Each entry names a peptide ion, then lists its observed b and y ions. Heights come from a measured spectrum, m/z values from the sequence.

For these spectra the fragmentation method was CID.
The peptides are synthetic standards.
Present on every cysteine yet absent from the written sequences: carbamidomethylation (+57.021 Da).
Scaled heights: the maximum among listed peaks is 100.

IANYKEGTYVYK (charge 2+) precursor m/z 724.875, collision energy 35
• mz 299.1714 abund 16 <b3>
• mz 310.1761 abund 34 <y2>
• mz 360.1898 abund 1 <b6(2+)>
• mz 409.2445 abund 10 <y3>
• mz 430.2134 abund 1 <y7(2+)>
• mz 439.2243 abund 1 <b8(2+)>
• mz 462.2347 abund 14 <b4>
• mz 494.2609 abund 8 <y8(2+)>
• mz 520.7560 abund 3 <b9(2+)>
• mz 570.2902 abund 2 <b10(2+)>
• mz 572.3079 abund 12 <y4>
• mz 575.7926 abund 15 <y9(2+)>
• mz 590.3297 abund 6 <b5>
• mz 632.8140 abund 99 <y10(2+)>
• mz 668.3326 abund 79 <y11(2+)>
• mz 673.3555 abund 10 <y5>
• mz 719.3723 abund 1 <b6>
• mz 730.3770 abund 23 <y6>
• mz 776.3937 abund 3 <b7>
• mz 859.4196 abund 100 <y7>
• mz 877.4414 abund 6 <b8>
• mz 987.5146 abund 72 <y8>
• mz 1040.5048 abund 15 <b9>
• mz 1139.5731 abund 36 <b10>
• mz 1150.5779 abund 28 <y9>
• mz 1264.6208 abund 14 <y10>
• mz 1302.6365 abund 17 <b11>
• mz 1335.6580 abund 2 <y11>

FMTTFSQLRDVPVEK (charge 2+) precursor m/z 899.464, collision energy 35
• mz 276.1554 abund 5 <y2>
• mz 279.1162 abund 1 <b2>
• mz 375.2238 abund 3 <y3>
• mz 380.1638 abund 1 <b3>
• mz 472.2766 abund 50 <y4>
• mz 478.2822 abund 1 <y8(2+)>
• mz 481.2115 abund 1 <b4>
• mz 542.3115 abund 1 <y9(2+)>
• mz 571.3450 abund 35 <y5>
• mz 585.8275 abund 1 <y10(2+)>
• mz 614.2950 abund 1 <b10(2+)>
• mz 628.2800 abund 2 <b5>
• mz 659.3617 abund 2 <y11(2+)>
• mz 663.8292 abund 3 <b11(2+)>
• mz 686.3719 abund 10 <y6>
• mz 709.8856 abund 8 <y12(2+)>
• mz 712.3556 abund 5 <b12(2+)>
• mz 715.3120 abund 2 <b6>
• mz 760.4094 abund 23 <y13(2+)>
• mz 825.9296 abund 8 <y14(2+)>
• mz 826.4111 abund 8 <b14(2+)>
• mz 842.4730 abund 8 <y7>
• mz 843.3705 abund 6 <b7>
• mz 955.5571 abund 7 <y8>
• mz 956.4546 abund 3 <b8>
• mz 1083.6157 abund 4 <y9>
• mz 1112.5558 abund 7 <b9>
• mz 1170.6477 abund 16 <y10>
• mz 1227.5826 abund 64 <b10>
• mz 1317.7162 abund 8 <y11>
• mz 1326.6511 abund 100 <b11>
• mz 1418.7638 abund 3 <y12>
• mz 1423.7039 abund 1 <b12>
• mz 1519.8115 abund 3 <y13>
• mz 1522.7722 abund 16 <b13>
• mz 1651.8148 abund 10 <b14>

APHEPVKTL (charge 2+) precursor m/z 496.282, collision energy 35
• mz 169.0972 abund 1 <b2>
• mz 230.6601 abund 1 <y4(2+)>
• mz 233.1496 abund 4 <y2>
• mz 279.1865 abund 1 <y5(2+)>
• mz 306.1561 abund 1 <b3>
• mz 316.1635 abund 1 <b6(2+)>
• mz 361.2445 abund 1 <y3>
• mz 380.2110 abund 2 <b7(2+)>
• mz 412.2372 abund 100 <y7(2+)>
• mz 430.7349 abund 8 <b8(2+)>
• mz 435.1987 abund 3 <b4>
• mz 460.3130 abund 1 <y4>
• mz 460.7636 abund 3 <y8(2+)>
• mz 532.2514 abund 1 <b5>
• mz 557.3657 abund 8 <y5>
• mz 631.3198 abund 2 <b6>
• mz 686.4083 abund 2 <y6>
• mz 759.4148 abund 7 <b7>
• mz 823.4672 abund 1 <y7>
• mz 860.4625 abund 1 <b8>
• mz 920.5200 abund 1 <y8>

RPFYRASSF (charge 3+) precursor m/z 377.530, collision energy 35
• mz 166.0863 abund 24 <y1>
• mz 201.1184 abund 1 <b3(2+)>
• mz 253.1183 abund 5 <y2>
• mz 254.1611 abund 7 <b2>
• mz 282.6501 abund 1 <b4(2+)>
• mz 284.1479 abund 1 <y5(2+)>
• mz 340.1503 abund 1 <y3>
• mz 360.7007 abund 10 <b5(2+)>
• mz 365.6796 abund 32 <y6(2+)>
• mz 396.2192 abund 2 <b6(2+)>
• mz 401.2296 abund 1 <b3>
• mz 411.1874 abund 2 <y4>
• mz 439.2138 abund 28 <y7(2+)>
• mz 439.7352 abund 28 <b7(2+)>
• mz 483.2512 abund 100 <b8(2+)>
• mz 564.2929 abund 1 <b4>
• mz 567.2885 abund 1 <y5>
• mz 730.3519 abund 1 <y6>
• mz 791.4311 abund 1 <b6>
• mz 877.4203 abund 1 <y7>

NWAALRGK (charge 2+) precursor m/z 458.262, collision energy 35
• mz 147.1128 abund 2 <y1>
• mz 204.1343 abund 1 <y2>
• mz 237.1634 abund 1 <y4(2+)>
• mz 272.6819 abund 2 <y5(2+)>
• mz 301.1295 abund 29 <b2>
• mz 308.2005 abund 2 <y6(2+)>
• mz 360.2354 abund 5 <y3>
• mz 372.1666 abund 23 <b3>
• mz 401.2401 abund 27 <y7(2+)>
• mz 443.2037 abund 4 <b4>
• mz 473.3195 abund 12 <y4>
• mz 544.3566 abund 37 <y5>
• mz 556.2878 abund 1 <b5>
• mz 615.3937 abund 100 <y6>
• mz 712.3889 abund 5 <b6>
• mz 769.4104 abund 7 <b7>
• mz 801.4730 abund 2 <y7>

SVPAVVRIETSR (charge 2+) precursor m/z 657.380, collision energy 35
• mz 187.1077 abund 1 <b2>
• mz 262.1510 abund 2 <y2>
• mz 284.1605 abund 1 <b3>
• mz 355.1976 abund 1 <b4>
• mz 355.2214 abund 1 <b7(2+)>
• mz 363.1987 abund 24 <y3>
• mz 381.2169 abund 1 <y6(2+)>
• mz 411.7634 abund 1 <b8(2+)>
• mz 430.7511 abund 1 <y7(2+)>
• mz 454.2660 abund 1 <b5>
• mz 476.2847 abund 1 <b9(2+)>
• mz 480.2853 abund 1 <y8(2+)>
• mz 492.2412 abund 13 <y4>
• mz 515.8038 abund 1 <y9(2+)>
• mz 553.3344 abund 1 <b6>
• mz 564.3302 abund 100 <y10(2+)>
• mz 570.3246 abund 1 <b11(2+)>
• mz 605.3253 abund 14 <y5>
• mz 613.8644 abund 3 <y11(2+)>
• mz 709.4355 abund 6 <b7>
• mz 761.4265 abund 1 <y6>
• mz 822.5196 abund 4 <b8>
• mz 860.4948 abund 2 <y7>
• mz 951.5622 abund 37 <b9>
• mz 959.5632 abund 1 <y8>
• mz 1030.6003 abund 2 <y9>
• mz 1052.6099 abund 2 <b10>
• mz 1127.6531 abund 5 <y10>
• mz 1139.6418 abund 9 <b11>
• mz 1226.7216 abund 1 <y11>

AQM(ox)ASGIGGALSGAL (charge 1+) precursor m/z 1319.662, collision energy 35
• mz 418.1755 abund 1 <b4>
• mz 460.2766 abund 1 <y5>
• mz 505.2075 abund 1 <b5>
• mz 531.3137 abund 1 <y6>
• mz 562.2290 abund 1 <b6>
• mz 588.3351 abund 1 <y7>
• mz 645.3566 abund 9 <y8>
• mz 675.3130 abund 12 <b7>
• mz 732.3345 abund 6 <b8>
• mz 758.4407 abund 6 <y9>
• mz 789.3560 abund 5 <b9>
• mz 815.4622 abund 15 <y10>
• mz 860.3931 abund 20 <b10>
• mz 902.4942 abund 12 <y11>
• mz 973.4772 abund 40 <b11>
• mz 973.5313 abund 40 <y12>
• mz 1060.5092 abund 28 <b12>
• mz 1117.5306 abund 16 <b13>
• mz 1120.5667 abund 11 <y13>
• mz 1188.5677 abund 100 <b14>
• mz 1248.6252 abund 1 <y14>

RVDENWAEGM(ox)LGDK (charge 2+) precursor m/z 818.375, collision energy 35
• mz 256.1768 abund 2 <b2>
• mz 262.1397 abund 4 <y2>
• mz 319.1612 abund 14 <y3>
• mz 371.2037 abund 46 <b3>
• mz 383.1760 abund 1 <y7(2+)>
• mz 418.6945 abund 1 <y8(2+)>
• mz 432.2453 abund 20 <y4>
• mz 436.2065 abund 1 <b7(2+)>
• mz 500.2463 abund 20 <b4>
• mz 529.2385 abund 5 <b9(2+)>
• mz 568.7557 abund 1 <y10(2+)>
• mz 579.2807 abund 4 <y5>
• mz 602.7562 abund 2 <b10(2+)>
• mz 614.2892 abund 23 <b5>
• mz 633.2770 abund 1 <y11(2+)>
• mz 636.3021 abund 42 <y6>
• mz 659.2982 abund 1 <b11(2+)>
• mz 687.8090 abund 2 <b12(2+)>
• mz 690.7905 abund 3 <y12(2+)>
• mz 740.3246 abund 1 <y13(2+)>
• mz 745.3224 abund 3 <b13(2+)>
• mz 765.3447 abund 22 <y7>
• mz 800.3686 abund 46 <b6>
• mz 836.3818 abund 12 <y8>
• mz 871.4057 abund 46 <b7>
• mz 1000.4483 abund 100 <b8>
• mz 1022.4612 abund 12 <y9>
• mz 1057.4697 abund 18 <b9>
• mz 1136.5040 abund 15 <y10>
• mz 1204.5051 abund 25 <b10>
• mz 1265.5466 abund 29 <y11>
• mz 1317.5892 abund 20 <b11>
• mz 1374.6107 abund 9 <b12>
• mz 1380.5736 abund 3 <y12>
• mz 1479.6421 abund 2 <y13>
• mz 1489.6376 abund 33 <b13>

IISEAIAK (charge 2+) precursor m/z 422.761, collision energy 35
• mz 147.1128 abund 12 <y1>
• mz 227.1754 abund 29 <b2>
• mz 266.1605 abund 4 <y5(2+)>
• mz 314.2074 abund 6 <b3>
• mz 331.2340 abund 11 <y3>
• mz 366.2185 abund 100 <y7(2+)>
• mz 402.2711 abund 15 <y4>
• mz 443.2500 abund 2 <b4>
• mz 531.3137 abund 7 <y5>
• mz 618.3457 abund 56 <y6>
• mz 627.3712 abund 4 <b6>
• mz 698.4083 abund 11 <b7>
• mz 731.4298 abund 21 <y7>

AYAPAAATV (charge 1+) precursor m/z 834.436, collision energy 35
• mz 235.1077 abund 1 <b2>
• mz 290.1711 abund 1 <y3>
• mz 306.1448 abund 2 <b3>
• mz 361.2082 abund 1 <y4>
• mz 403.1976 abund 4 <b4>
• mz 432.2453 abund 1 <y5>
• mz 474.2347 abund 9 <b5>
• mz 529.2980 abund 100 <y6>
• mz 545.2719 abund 38 <b6>
• mz 600.3351 abund 26 <y7>
• mz 616.3090 abund 80 <b7>
• mz 717.3566 abund 45 <b8>
• mz 763.3985 abund 1 <y8>

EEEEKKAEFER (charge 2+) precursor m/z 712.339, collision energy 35
• mz 259.0925 abund 15 <b2>
• mz 304.1616 abund 4 <y2>
• mz 326.1585 abund 1 <y5(2+)>
• mz 387.1874 abund 2 <b6(2+)>
• mz 388.1351 abund 4 <b3>
• mz 390.2060 abund 1 <y6(2+)>
• mz 422.7060 abund 2 <b7(2+)>
• mz 451.2299 abund 41 <y3>
• mz 454.2534 abund 18 <y7(2+)>
• mz 517.1777 abund 5 <b4>
• mz 518.7747 abund 10 <y8(2+)>
• mz 560.7615 abund 1 <b9(2+)>
• mz 580.2725 abund 24 <y4>
• mz 583.2960 abund 39 <y9(2+)>
• mz 625.2828 abund 3 <b10(2+)>
• mz 645.2726 abund 6 <b5>
• mz 647.8173 abund 46 <y10(2+)>
• mz 651.3097 abund 97 <y5>
• mz 773.3676 abund 13 <b6>
• mz 779.4046 abund 100 <y6>
• mz 844.4047 abund 9 <b7>
• mz 907.4996 abund 42 <y7>
• mz 973.4473 abund 16 <b8>
• mz 1036.5422 abund 14 <y8>
• mz 1120.5157 abund 4 <b9>
• mz 1165.5848 abund 5 <y9>
• mz 1249.5583 abund 17 <b10>

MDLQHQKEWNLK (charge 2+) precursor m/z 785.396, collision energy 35
• mz 247.0747 abund 2 <b2>
• mz 260.1969 abund 3 <y2>
• mz 360.1588 abund 5 <b3>
• mz 374.2398 abund 5 <y3>
• mz 377.1711 abund 2 <b6(2+)>
• mz 409.2320 abund 1 <y6(2+)>
• mz 441.2185 abund 1 <b7(2+)>
• mz 473.2613 abund 1 <y7(2+)>
• mz 488.2173 abund 3 <b4>
• mz 505.7398 abund 1 <b8(2+)>
• mz 541.7907 abund 13 <y8(2+)>
• mz 560.3191 abund 20 <y4>
• mz 598.7795 abund 4 <b9(2+)>
• mz 605.8200 abund 4 <y9(2+)>
• mz 625.2762 abund 12 <b5>
• mz 655.8010 abund 4 <b10(2+)>
• mz 662.3621 abund 100 <y10(2+)>
• mz 689.3617 abund 16 <y5>
• mz 712.3430 abund 28 <b11(2+)>
• mz 719.8755 abund 7 <y11(2+)>
• mz 753.3348 abund 18 <b6>
• mz 817.4567 abund 15 <y6>
• mz 881.4298 abund 8 <b7>
• mz 945.5153 abund 14 <y7>
• mz 1010.4724 abund 7 <b8>
• mz 1082.5741 abund 26 <y8>
• mz 1196.5518 abund 8 <b9>
• mz 1210.6327 abund 1 <y9>
• mz 1310.5946 abund 6 <b10>
• mz 1323.7168 abund 1 <y10>
• mz 1423.6787 abund 3 <b11>
• mz 1438.7438 abund 1 <y11>

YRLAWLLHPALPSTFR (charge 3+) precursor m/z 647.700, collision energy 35
• mz 212.1212 abund 1 <y3(2+)>
• mz 217.1315 abund 2 <b3(2+)>
• mz 252.6501 abund 1 <b4(2+)>
• mz 304.1635 abund 2 <y5(2+)>
• mz 320.1717 abund 2 <b2>
• mz 322.1874 abund 1 <y2>
• mz 360.7056 abund 3 <y6(2+)>
• mz 396.2242 abund 8 <y7(2+)>
• mz 402.2318 abund 2 <b6(2+)>
• mz 423.2350 abund 2 <y3>
• mz 433.2558 abund 3 <b3>
• mz 444.7505 abund 22 <y8(2+)>
• mz 458.7738 abund 2 <b7(2+)>
• mz 504.2929 abund 17 <b4>
• mz 510.2671 abund 6 <y4>
• mz 513.2800 abund 53 <y9(2+)>
• mz 527.3033 abund 57 <b8(2+)>
• mz 569.8220 abund 7 <y10(2+)>
• mz 575.8297 abund 7 <b9(2+)>
• mz 607.3198 abund 51 <y5>
• mz 611.3482 abund 23 <b10(2+)>
• mz 667.8903 abund 18 <b11(2+)>
• mz 690.3722 abund 3 <b5>
• mz 716.4166 abund 5 <b12(2+)>
• mz 719.4037 abund 3 <y12(2+)>
• mz 720.4039 abund 15 <y6>
• mz 791.4410 abund 11 <y7>
• mz 803.4563 abund 12 <b6>
• mz 810.4565 abund 4 <b14(2+)>
• mz 811.4643 abund 5 <y14(2+)>
• mz 888.4938 abund 100 <y8>
• mz 889.5148 abund 38 <y15(2+)>
• mz 916.5403 abund 50 <b7>
• mz 1025.5527 abund 5 <y9>
• mz 1053.5992 abund 30 <b8>
• mz 1138.6367 abund 1 <y10>
• mz 1251.7208 abund 1 <y11>